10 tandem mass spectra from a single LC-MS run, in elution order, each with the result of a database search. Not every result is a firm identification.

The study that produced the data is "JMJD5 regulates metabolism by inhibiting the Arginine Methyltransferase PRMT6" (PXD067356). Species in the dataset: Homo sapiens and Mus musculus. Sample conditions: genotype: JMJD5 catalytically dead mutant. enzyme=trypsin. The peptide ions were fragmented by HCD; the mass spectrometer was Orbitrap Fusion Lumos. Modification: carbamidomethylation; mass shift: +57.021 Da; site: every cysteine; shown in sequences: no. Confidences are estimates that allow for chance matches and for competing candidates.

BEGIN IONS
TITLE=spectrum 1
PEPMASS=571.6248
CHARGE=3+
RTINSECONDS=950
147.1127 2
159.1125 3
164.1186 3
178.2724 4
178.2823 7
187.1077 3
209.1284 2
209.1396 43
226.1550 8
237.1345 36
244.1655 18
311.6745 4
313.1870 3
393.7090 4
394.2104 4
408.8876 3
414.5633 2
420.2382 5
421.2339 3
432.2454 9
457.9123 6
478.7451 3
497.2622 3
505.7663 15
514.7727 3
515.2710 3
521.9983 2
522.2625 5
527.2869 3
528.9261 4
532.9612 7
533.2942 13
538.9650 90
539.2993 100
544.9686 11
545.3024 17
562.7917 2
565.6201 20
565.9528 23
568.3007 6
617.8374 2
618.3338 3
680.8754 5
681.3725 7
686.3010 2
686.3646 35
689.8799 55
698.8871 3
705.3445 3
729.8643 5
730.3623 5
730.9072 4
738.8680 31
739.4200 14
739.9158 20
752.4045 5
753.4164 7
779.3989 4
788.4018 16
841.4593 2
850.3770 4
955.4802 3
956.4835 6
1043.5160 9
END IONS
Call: HVTQRLQPERGS(+79.97)PK (probable, 95%)
Mods: phosphorylation on S12 | Monoisotopic mass: 1711.8519 Da | Error: +0.4 ppm | Species: Homo sapiens
Annotated peaks: y1+ = 147.1127, a2+ = 209.1396, y2-H2O+ = 226.1550, b2+ = 237.1345, y2+ = 244.1655, b5++ = 311.6745, y3-H3PO4+ = 313.1870, b7++ = 432.2454, p-H3PO4+++ = 538.9650, p-H3PO4+++ isotope = 539.2993, p-H2O+++ = 565.6201, p-NH3+++ = 565.9528, b12-H3PO4++ = 686.3646, y12-H3PO4++ = 689.8799, y12-H2O++ = 729.8643, y12-NH3++ = 730.3623, y12++ = 738.8680, y13-H3PO4++ = 739.4200, y13-H3PO4++ isotope = 739.9158, y7-H3PO4+ = 752.4045, y13-H2O++ = 779.3989, y13++ = 788.4018, y7+ = 850.3770

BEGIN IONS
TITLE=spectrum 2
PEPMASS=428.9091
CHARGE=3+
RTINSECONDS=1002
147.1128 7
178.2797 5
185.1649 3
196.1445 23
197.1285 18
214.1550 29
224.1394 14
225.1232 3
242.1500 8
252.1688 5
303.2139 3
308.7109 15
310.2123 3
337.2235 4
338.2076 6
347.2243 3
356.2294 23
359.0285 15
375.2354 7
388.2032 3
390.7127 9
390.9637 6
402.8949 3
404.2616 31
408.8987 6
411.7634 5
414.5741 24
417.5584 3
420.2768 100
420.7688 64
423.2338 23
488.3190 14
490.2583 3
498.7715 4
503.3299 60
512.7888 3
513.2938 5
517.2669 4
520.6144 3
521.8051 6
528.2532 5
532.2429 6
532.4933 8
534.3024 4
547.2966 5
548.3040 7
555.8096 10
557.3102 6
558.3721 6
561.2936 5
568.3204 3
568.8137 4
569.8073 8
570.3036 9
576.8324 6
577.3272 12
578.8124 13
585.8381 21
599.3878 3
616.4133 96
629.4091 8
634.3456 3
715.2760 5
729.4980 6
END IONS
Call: (+43.01)-AQREQAIRAAK (outside chance, 30%)
Annotated peaks: y1+ = 147.1128, p-NH3+++ = 423.2338, b8-NH3++ = 490.2583, b8++ = 498.7715, y9-NH3++ = 513.2938, y9++ = 521.8051, b4+ = 528.2532, y5+ = 558.3721, b10-NH3++ = 561.2936, b10++ = 569.8073, b10++ isotope = 570.3036, y10-H2O++ = 576.8324, y10-NH3++ = 577.3272, y10++ = 585.8381, y6+ = 629.4091

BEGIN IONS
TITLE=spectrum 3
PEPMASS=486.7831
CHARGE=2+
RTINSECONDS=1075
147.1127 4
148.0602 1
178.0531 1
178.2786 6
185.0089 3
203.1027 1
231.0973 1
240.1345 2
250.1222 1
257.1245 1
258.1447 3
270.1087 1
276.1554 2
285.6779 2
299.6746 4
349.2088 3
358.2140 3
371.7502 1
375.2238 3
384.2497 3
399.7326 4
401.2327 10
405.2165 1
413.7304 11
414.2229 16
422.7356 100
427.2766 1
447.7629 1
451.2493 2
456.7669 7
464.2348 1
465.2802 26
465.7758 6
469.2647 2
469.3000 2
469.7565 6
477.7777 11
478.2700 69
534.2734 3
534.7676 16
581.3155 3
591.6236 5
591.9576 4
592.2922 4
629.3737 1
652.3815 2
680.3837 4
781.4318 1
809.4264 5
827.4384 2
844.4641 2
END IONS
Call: (+43.01)-LRREVEK (favoured, 80%)
Annotated peaks: y1+ = 147.1127, y2-H2O+ = 258.1447, y2+ = 276.1554, b4++ = 299.6746, b5++ = 349.2088, y3+ = 375.2238, y6-H2O++ = 399.7326, b6-NH3++ = 405.2165, b6++ = 413.7304, b3+ = 469.3000, p-H2O++ = 477.7777, p-NH3++ = 478.2700, b4-NH3+ = 581.3155, b5-NH3+ = 680.3837, b6-NH3+ = 809.4264

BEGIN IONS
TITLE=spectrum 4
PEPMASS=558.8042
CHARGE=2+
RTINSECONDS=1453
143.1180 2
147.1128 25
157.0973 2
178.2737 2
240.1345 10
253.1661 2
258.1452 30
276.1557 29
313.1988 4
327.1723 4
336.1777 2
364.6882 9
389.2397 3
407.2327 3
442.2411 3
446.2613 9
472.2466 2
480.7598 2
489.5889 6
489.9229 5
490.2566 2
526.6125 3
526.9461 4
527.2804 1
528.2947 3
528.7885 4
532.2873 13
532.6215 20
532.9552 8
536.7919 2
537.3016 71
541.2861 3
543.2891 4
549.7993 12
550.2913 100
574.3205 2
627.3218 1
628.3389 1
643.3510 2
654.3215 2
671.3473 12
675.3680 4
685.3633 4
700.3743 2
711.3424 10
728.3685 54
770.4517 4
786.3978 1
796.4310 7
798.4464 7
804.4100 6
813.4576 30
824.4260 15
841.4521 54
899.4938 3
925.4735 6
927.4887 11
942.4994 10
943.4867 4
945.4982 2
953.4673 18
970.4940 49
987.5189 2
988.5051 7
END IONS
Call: (+43.01)-LRETQGIEK (probable, 85%)
Mods: carbamylation on the N-terminus | Monoisotopic mass: 1115.5935 Da | Error: +0.3 ppm
Annotated peaks: y1+ = 147.1128, b1+ = 157.0973, y2-H2O+ = 258.1452, y2+ = 276.1557, b2+ = 313.1988, b5-H2O++ = 327.1723, b5++ = 336.1777, b6++ = 364.6882, y3+ = 389.2397, b3+ = 442.2411, y4+ = 446.2613, y8-NH3++ = 472.2466, y8++ = 480.7598, b4+ = 543.2891, p-H2O++ = 549.7993, p-NH3++ = 550.2913, y5+ = 574.3205, a5+ = 643.3510, b5-NH3+ = 654.3215, b5+ = 671.3473, y6+ = 675.3680, a6+ = 700.3743, b6-NH3+ = 711.3424, b6+ = 728.3685, y7-H2O+ = 786.3978, y7+ = 804.4100, a7+ = 813.4576, b7-NH3+ = 824.4260, b7+ = 841.4521, y8-H2O+ = 942.4994, y8-NH3+ = 943.4867, b8-NH3+ = 953.4673, b8+ = 970.4940

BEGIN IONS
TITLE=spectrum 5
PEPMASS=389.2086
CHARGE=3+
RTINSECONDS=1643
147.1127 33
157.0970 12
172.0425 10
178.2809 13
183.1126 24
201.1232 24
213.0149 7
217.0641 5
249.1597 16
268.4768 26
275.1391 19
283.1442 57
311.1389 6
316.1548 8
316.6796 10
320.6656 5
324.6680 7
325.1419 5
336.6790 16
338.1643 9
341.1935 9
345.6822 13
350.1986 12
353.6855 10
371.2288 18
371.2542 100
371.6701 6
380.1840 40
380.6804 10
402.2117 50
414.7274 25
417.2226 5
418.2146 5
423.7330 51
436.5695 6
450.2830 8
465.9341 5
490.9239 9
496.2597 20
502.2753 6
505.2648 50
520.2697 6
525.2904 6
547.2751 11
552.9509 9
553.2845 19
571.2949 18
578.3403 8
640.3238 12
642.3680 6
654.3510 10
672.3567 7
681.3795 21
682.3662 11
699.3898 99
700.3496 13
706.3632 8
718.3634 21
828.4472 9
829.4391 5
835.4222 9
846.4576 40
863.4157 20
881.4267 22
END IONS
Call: (+43.01)-IYFGTRTHK (probable, 85%)
Mods: carbamylation on the N-terminus | Monoisotopic mass: 1164.6040 Da | Error: -0.0 ppm
Annotated peaks: y1+ = 147.1127, b1+ = 157.0970, y6-H2O++ = 341.1935, y6++ = 350.1986, y7-H2O++ = 414.7274, y7++ = 423.7330, y8-H2O++ = 496.2597, y8++ = 505.2648, y5+ = 642.3680, y6-H2O+ = 681.3795, y6-NH3+ = 682.3662, y6+ = 699.3898, y7-H2O+ = 828.4472, y7-NH3+ = 829.4391, y7+ = 846.4576

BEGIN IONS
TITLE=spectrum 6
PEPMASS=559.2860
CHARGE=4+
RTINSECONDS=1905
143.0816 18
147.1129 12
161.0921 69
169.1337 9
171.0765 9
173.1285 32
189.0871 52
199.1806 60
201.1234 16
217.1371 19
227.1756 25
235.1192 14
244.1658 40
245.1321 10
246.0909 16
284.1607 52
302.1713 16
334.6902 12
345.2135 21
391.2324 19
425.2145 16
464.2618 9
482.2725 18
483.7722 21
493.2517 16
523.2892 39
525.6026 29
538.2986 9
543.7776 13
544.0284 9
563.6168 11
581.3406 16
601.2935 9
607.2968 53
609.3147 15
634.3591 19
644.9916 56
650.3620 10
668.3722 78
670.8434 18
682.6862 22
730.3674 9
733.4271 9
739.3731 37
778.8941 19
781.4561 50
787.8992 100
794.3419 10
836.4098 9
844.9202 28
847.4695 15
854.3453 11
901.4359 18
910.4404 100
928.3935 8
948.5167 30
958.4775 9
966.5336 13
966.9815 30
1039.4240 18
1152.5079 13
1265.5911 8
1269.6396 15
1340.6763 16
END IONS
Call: TSLIMNPHASTN(+0.98)GQLSVHTPK (probable, 95%)
Mods: deamidation on N12 | Monoisotopic mass: 2233.1161 Da | Error: -0.5 ppm | Species: Homo sapiens
Annotated peaks: y1+ = 147.1129, a2+ = 161.0921, b2-H2O+ = 171.0765, internal SL-CO = 173.1285, b2+ = 189.0871, internal LI-CO = 199.1806, internal SL = 201.1234, internal IM-CO = 217.1371, internal LI = 227.1756, internal PH = 235.1192, y2+ = 244.1658, internal IM = 245.1321, internal MN = 246.0909, b3-H2O+ = 284.1607, b3+ = 302.1713, y6++ = 334.6902, y3+ = 345.2135, y7++ = 391.2324, internal SVHT = 425.2145, y4-H2O+ = 464.2618, y4+ = 482.2725, y9++ = 483.7722, y14+++ = 493.2517, y15+++ = 525.6026, y16+++ = 563.6168, y5+ = 581.3406, y17+++ = 607.2968, y18+++ = 644.9916, y6-H2O+ = 650.3620, y6+ = 668.3722, y13++ = 670.8434, y19+++ = 682.6862, y14-H2O++ = 730.3674, y14++ = 739.3731, y15-H2O++ = 778.8941, y7+ = 781.4561, y15++ = 787.8992, y16-NH3++ = 836.4098, y16++ = 844.9202, y17-H2O++ = 901.4359, y17++ = 910.4404, y18-NH3++ = 958.4775, y9+ = 966.5336, y18++ = 966.9815, y12+ = 1269.6396, y13+ = 1340.6763

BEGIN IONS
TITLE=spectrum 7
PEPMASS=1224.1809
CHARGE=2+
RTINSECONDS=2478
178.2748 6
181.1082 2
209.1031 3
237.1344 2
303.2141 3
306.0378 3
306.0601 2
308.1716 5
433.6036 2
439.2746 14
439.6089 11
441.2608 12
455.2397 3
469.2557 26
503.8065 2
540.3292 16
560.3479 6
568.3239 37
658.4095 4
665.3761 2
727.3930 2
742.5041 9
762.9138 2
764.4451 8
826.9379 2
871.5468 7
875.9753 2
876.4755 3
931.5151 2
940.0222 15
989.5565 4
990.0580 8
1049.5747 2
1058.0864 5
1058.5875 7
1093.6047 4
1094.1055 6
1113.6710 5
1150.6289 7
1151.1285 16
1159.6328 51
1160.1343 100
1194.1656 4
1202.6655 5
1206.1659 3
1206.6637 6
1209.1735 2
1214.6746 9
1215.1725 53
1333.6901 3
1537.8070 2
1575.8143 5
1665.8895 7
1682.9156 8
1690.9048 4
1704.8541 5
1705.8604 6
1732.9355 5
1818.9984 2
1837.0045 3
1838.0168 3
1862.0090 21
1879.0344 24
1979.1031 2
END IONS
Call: FIAHVPVPSQQEIEEALVRRK isolated at M+1 (secure, 99%)
Mods: none | Monoisotopic mass: 2445.3492 Da
Annotated peaks: internal AH-CO = 181.1082, internal AH = 209.1031, internal HV = 237.1344, y2+ = 303.2141, internal AHV = 308.1716, a4+ = 441.2608, b4+ = 469.2557, a5+ = 540.3292, b5+ = 568.3239, b6+ = 665.3761, y6+ = 742.5041, b7+ = 764.4451, y7+ = 871.5468, y16-NH3++ = 931.5151, y16++ = 940.0222, y17++ = 989.5565, y17++ isotope = 990.0580, y18-NH3++ = 1049.5747, y18++ = 1058.0864, y18++ isotope = 1058.5875, y19++ = 1093.6047, y19++ isotope = 1094.1055, y9+ = 1113.6710, b20++ = 1150.6289, b20++ isotope = 1151.1285, p-H2O++ = 1214.6746, p-NH3++ = 1215.1725, b12+ = 1333.6901, b14+ = 1575.8143, y14-NH3+ = 1665.8895, y14+ = 1682.9156, b15+ = 1704.8541, b15+ isotope = 1705.8604, y16-NH3+ = 1862.0090, y16+ = 1879.0344

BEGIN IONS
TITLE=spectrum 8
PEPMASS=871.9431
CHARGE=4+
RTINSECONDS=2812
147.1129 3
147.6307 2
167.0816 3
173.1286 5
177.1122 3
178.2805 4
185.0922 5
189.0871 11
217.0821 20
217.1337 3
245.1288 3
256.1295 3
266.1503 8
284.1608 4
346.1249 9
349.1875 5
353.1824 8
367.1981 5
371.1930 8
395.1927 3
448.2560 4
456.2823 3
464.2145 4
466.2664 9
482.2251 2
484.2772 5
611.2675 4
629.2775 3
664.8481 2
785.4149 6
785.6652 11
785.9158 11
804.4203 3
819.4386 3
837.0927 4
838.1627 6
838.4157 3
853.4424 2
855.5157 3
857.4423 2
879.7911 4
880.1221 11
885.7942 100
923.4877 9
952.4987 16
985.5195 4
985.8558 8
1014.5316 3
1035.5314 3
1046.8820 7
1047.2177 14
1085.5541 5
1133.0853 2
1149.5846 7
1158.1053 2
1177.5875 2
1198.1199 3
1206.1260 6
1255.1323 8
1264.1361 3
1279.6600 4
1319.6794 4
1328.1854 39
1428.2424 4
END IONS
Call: SEEPSVSIPFLQTALLRSSGSLGHRPSQEMDK isolated at M+1 (probable, 90%)
Mods: none | Monoisotopic mass: 3482.7464 Da | Species: Homo sapiens
Annotated peaks: y1+ = 147.1129, internal PS-H2O = 167.0816, internal PS = 185.0922, a2+ = 189.0871, b2+ = 217.0821, internal PF-CO = 217.1337, internal PF = 245.1288, internal PSV-H2O = 266.1503, internal PSV = 284.1608, b3+ = 346.1249, internal PSVS = 371.1930, internal PSVSI = 484.2772, b6-H2O+ = 611.2675, b6+ = 629.2775, y29++++ = 785.4149, y29++++ isotope = 785.6652, y29++++ 2nd isotope = 785.9158, y22+++ = 804.4203, y23+++ = 853.4424, y24+++ = 885.7942, y25+++ = 923.4877, y26+++ = 952.4987, y27+++ = 985.5195, y27+++ isotope = 985.8558, y28+++ = 1014.5316, y29+++ = 1046.8820, y29+++ isotope = 1047.2177, y20++ = 1085.5541, y21++ = 1149.5846, y22++ = 1206.1260, y23++ = 1279.6600, y24-NH3++ = 1319.6794, y24++ = 1328.1854, y26++ = 1428.2424

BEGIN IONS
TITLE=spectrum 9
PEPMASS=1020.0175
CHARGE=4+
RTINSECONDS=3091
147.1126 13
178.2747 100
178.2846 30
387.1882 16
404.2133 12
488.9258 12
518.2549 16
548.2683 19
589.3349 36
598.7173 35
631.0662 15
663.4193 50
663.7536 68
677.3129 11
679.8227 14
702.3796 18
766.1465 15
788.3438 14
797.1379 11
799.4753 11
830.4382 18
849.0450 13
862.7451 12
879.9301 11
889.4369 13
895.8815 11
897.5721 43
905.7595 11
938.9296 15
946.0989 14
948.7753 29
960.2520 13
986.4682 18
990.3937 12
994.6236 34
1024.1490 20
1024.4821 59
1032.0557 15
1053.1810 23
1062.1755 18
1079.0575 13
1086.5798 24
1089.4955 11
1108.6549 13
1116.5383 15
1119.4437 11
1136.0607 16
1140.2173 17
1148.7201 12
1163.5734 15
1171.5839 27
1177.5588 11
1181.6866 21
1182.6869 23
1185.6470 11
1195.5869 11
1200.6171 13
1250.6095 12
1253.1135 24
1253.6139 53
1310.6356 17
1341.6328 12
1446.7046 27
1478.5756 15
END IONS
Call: KLEAFPLGTEVGTDIYADDETVRNLQEQLQLANQEK isolated at M+1 (probable, 90%)
Mods: none | Monoisotopic mass: 4075.0386 Da | Species: Homo sapiens
Annotated peaks: y1+ = 147.1126, y3-NH3+ = 387.1882, y3+ = 404.2133, y4+ = 518.2549, b5+ = 589.3349, y6+ = 702.3796, b7+ = 799.4753, y7+ = 830.4382, b10+ = 1086.5798, y19++ = 1136.0607, y20++ = 1171.5839, b11+ = 1185.6470, y10+ = 1200.6171, y21++ = 1253.1135, y21++ isotope = 1253.6139, b35+++ = 1310.6356

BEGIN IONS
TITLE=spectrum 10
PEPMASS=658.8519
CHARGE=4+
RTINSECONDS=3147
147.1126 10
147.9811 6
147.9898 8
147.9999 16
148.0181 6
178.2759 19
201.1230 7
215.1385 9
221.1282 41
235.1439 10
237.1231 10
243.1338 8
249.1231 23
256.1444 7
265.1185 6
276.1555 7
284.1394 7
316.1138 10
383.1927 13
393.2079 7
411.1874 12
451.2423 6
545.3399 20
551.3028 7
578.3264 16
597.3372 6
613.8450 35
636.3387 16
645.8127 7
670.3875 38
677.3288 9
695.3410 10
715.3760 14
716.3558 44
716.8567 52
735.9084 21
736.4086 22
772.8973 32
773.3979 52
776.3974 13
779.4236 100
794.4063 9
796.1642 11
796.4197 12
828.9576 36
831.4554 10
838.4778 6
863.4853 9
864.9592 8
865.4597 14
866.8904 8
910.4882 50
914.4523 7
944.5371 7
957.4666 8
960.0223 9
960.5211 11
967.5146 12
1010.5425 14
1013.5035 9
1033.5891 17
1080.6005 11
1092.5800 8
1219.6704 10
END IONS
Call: TFVTYTVYVSMIALERPDLREK isolated at M+1 (secure, 99%)
Mods: none | Monoisotopic mass: 2630.3778 Da
Annotated peaks: y1+ = 147.1126, internal VT = 201.1230, internal LE-CO = 215.1385, a2+ = 221.1282, internal TY-CO = 237.1231, internal LE = 243.1338, b2+ = 249.1231, internal TY = 265.1185, y2+ = 276.1555, y4+ = 545.3399, y9++ = 578.3264, y10++ = 613.8450, y11++ = 670.3875, b6-H2O+ = 695.3410, y12++ = 735.9084, y12++ isotope = 736.4086, y13++ = 779.4236, b7-H2O+ = 794.4063, y14++ = 828.9576, y15++ = 910.4882, b8-H2O+ = 957.4666, y16++ = 960.0223, y16++ isotope = 960.5211, y17++ = 1010.5425